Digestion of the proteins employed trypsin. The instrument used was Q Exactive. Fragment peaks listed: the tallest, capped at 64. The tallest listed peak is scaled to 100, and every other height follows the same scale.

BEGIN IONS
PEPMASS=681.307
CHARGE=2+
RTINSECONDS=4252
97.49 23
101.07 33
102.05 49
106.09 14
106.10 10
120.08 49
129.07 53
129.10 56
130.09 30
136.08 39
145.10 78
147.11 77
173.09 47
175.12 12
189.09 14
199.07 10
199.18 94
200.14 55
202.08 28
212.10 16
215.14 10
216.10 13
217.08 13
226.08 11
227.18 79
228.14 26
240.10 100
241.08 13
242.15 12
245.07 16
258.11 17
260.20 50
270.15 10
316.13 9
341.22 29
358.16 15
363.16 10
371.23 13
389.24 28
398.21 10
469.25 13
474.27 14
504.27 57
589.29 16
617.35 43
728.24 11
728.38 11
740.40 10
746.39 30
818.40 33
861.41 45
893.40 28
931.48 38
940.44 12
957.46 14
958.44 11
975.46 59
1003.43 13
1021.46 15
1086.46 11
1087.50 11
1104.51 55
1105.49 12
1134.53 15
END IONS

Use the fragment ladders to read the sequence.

Precursor record: m/z 681.307 | charge 2+ | neutral mass 1360.599 Da.

Beginning at water plus a proton (19.018), read the y ions from the C-terminus:
y1 147.11: +128.09 = K
y2 260.20: +113.09 = L/I
y3 389.24: +129.04 = E
y4 504.27: +115.03 = D
y5 617.35: +113.08 = L/I
y6 746.39: +129.04 = E
y7 861.41: +115.02 = D
y8 975.46: +114.05 = N
y9 1104.51: +129.05 = E
Difference between MH+ and the last y ion: 257.10 = maybe A + W, or E + Q; order not shown

These steps get as far as <gap 257.10>ENDELDELK, leaving the gaps open. Any L could be I.

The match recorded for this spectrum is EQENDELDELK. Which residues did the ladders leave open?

EQ accounts for the 257.10 gap (calc. 257.101).
The peptide's calculated mass is 1360.599 Da.

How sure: very high
Ions assigned: 101.07 is Imm-Q; 102.05 is a1; 129.10 is y1-H2O; 130.09 is y1-NH3; 147.11 is y1; 240.10 is b2-H2O; 241.08 is b2-NH3; 258.11 is b2; 260.20 is y2; 358.16 is DEL internal; 371.23 is y3-H2O; 389.24 is y3; 504.27 is y4; 617.35 is y5; 728.24 is b6-NH3; 728.38 is y6-H2O; 746.39 is y6; 861.41 is y7; 957.46 is y8-H2O; 958.44 is y8-NH3; 975.46 is y8; 1104.51 is y9